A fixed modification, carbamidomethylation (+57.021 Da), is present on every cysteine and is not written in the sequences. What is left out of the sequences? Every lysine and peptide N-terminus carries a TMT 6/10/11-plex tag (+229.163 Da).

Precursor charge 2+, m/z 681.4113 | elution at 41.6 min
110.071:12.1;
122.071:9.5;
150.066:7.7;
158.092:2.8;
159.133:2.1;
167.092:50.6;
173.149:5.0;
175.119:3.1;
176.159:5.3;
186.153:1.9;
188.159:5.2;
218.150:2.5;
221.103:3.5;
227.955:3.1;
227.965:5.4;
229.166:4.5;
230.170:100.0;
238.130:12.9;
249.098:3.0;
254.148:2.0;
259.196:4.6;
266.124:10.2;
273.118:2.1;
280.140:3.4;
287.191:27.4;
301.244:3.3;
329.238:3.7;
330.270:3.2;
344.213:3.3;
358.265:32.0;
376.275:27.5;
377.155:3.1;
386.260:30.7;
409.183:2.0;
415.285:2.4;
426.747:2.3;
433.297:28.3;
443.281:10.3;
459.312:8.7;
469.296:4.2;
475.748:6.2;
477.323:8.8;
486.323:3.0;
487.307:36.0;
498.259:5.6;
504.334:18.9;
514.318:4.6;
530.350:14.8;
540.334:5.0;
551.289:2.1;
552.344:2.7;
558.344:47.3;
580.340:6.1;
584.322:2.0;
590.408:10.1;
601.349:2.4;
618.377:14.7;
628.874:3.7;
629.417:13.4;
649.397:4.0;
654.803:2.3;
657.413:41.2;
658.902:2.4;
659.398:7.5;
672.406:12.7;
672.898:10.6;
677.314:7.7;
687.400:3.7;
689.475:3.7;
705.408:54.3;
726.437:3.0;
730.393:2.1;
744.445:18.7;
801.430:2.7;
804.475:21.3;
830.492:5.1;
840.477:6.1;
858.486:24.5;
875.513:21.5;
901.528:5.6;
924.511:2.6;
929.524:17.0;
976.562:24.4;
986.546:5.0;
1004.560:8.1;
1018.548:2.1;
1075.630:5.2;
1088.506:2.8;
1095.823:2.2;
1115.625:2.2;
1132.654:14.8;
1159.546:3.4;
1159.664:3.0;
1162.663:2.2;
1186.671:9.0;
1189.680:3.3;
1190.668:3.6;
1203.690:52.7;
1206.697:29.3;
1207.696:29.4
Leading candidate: GVTAVSNAGK 0.99
Mods: only the fixed ones | Matched intensity: 61% | Bonds covered: 9 of 9 | Protein's organism: Drosophila melanogaster
Fragment annotation: 230.170 = cleaved tag; 259.196 = a1+; 273.118 = SNA internal; 287.191 = b1+; 358.265 = a2+; 376.275 = y1+; 386.260 = b2+; 415.285 = y2-H2O+; 433.297 = y2+; 459.312 = a3+; 469.296 = b3-H2O+; 486.323 = y3-H2O+; 487.307 = b3+; 504.334 = y3+; 530.350 = a4+; 540.334 = b4-H2O+; 558.344 = b4+; 601.349 = y4-NH3+; 618.377 = y4+; 629.417 = a5+; 657.413 = b5+; 672.406 = p-H2O++; 672.898 = p-NH3++; 687.400 = y5-H2O+; 705.408 = y5+; 726.437 = b6-H2O+; 744.445 = b6+; 804.475 = y6+; 830.492 = a7+; 840.477 = b7-H2O+; 858.486 = b7+; 875.513 = y7+; 901.528 = a8+; 929.524 = b8+; 976.562 = y8+; 986.546 = b9+; 1075.630 = y9+

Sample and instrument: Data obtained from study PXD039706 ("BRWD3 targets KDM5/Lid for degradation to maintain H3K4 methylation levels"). Sample source (organism): Drosophila melanogaster. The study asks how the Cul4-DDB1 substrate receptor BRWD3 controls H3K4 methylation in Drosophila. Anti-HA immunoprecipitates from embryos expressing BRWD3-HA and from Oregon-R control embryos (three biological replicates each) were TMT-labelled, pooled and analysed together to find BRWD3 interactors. Sample conditions: material: embryos; time: 18-24 h after egg laying; extract: anti-HA immunoprecipitation; mixed conditions: BRWD3-HA IP and Oregon-R control IP, 3 replicates each. The proteins had been digested by trypsin. Instrument: Orbitrap Fusion (fragmentation by HCD).